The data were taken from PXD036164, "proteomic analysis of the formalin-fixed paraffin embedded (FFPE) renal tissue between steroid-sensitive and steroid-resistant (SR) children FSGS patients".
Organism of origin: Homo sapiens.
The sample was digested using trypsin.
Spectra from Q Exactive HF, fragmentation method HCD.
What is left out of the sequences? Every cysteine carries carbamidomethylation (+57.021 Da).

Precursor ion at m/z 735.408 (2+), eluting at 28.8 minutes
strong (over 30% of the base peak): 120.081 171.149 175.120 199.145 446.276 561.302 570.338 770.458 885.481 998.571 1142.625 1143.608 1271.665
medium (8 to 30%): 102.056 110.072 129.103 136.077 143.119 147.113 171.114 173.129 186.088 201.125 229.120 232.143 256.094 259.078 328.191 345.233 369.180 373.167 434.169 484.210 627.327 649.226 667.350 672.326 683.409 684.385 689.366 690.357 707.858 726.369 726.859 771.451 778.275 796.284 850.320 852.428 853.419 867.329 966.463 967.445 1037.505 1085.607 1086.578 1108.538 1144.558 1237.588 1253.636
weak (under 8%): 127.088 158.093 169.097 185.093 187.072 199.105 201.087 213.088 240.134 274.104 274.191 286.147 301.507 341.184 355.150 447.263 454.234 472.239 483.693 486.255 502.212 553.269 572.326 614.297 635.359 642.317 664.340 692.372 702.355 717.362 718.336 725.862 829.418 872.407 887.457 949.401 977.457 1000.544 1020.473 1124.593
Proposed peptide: VVQ[Deamidated]GSLDSLPQAVR - 0.99
Formula: C63H108N18O22 | Matched intensity: 48% | Protein: Phosphoenolpyruvate carboxykinase, cytosolic [GTP] (PCK1, P35558) | Protein positions: 15-28 | Taxon: Homo sapiens | Measured neutral mass: 1468.801 Da
Ion assignments: internal-AV-28 = 143.119, y1-17 = 158.093, internal-AV = 171.114, a2 = 171.149, internal-SL-28 = 173.129, y1 = 175.120, internal-Q[Deamidated]G = 187.072, b2 = 199.145, internal-SL = 201.125, internal-VQ[Deamidated] = 229.120, internal-Q[Deamidated]GS-18 = 256.094, internal-Q[Deamidated]GS = 274.104, y2 = 274.191, b3 = 328.191, y3 = 345.233, b5-18 = 454.234, b5 = 472.239, y5 = 570.338, y12-18^2 = 627.327, y7 = 770.458, y8 = 885.481, y9 = 998.571, y10 = 1085.607, b11-17 = 1108.538, y11-18 = 1124.593, y11 = 1142.625, y12-18 = 1253.636, y12 = 1271.665